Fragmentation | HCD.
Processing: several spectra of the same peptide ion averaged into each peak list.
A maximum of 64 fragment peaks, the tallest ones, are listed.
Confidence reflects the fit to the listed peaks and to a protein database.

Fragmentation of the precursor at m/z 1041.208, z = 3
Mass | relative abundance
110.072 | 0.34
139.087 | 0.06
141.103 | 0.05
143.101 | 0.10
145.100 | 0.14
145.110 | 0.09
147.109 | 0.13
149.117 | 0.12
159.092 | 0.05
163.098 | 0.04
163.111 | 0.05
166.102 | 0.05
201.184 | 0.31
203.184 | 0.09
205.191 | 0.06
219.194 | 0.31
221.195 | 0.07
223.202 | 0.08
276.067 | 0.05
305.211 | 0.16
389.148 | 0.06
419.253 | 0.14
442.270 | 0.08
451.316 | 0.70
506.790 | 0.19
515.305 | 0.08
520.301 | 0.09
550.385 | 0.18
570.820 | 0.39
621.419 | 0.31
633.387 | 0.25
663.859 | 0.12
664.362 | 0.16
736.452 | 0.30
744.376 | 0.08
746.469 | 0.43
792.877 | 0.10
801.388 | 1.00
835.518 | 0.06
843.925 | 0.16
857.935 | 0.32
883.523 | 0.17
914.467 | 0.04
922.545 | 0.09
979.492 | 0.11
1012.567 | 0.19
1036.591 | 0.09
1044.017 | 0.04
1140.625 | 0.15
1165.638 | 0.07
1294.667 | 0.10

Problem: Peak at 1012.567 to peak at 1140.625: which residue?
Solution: Peak-to-peak difference 128.058; matches glutamine (Q), residue mass 128.059.

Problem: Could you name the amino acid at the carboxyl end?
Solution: Lysine, symbol K.

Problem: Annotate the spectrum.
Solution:
m/z 110.072: Imm-H
m/z 159.092: Imm-W
m/z 276.067: internal C[+57.0215]D
m/z 305.211: cleaved tag
m/z 389.148: internal C[+57.0215]DL
m/z 419.253: b1
m/z 442.270: b5++
m/z 451.316: y1
m/z 506.790: b6++
m/z 520.301: b2
m/z 550.385: y2
m/z 570.820: b7++
m/z 621.419: y3
m/z 633.387: b3
m/z 663.859: b8++
m/z 664.362: b8++ isotope
m/z 736.452: y4
m/z 746.469: b4
m/z 792.877: b10-NH3++
m/z 801.388: b10++
m/z 835.518: y5
m/z 857.935: b11++
m/z 883.523: b5
m/z 914.467: b12++
m/z 922.545: y6
m/z 1012.567: b6
m/z 1036.591: y7
m/z 1140.625: b7
m/z 1165.638: y8
m/z 1294.667: y9

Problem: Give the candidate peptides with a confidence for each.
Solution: [+304.2054]-NTLLHEQWC[+57.0215]DLLEENSVDAVK[+304.2054]
Match probability: 0.99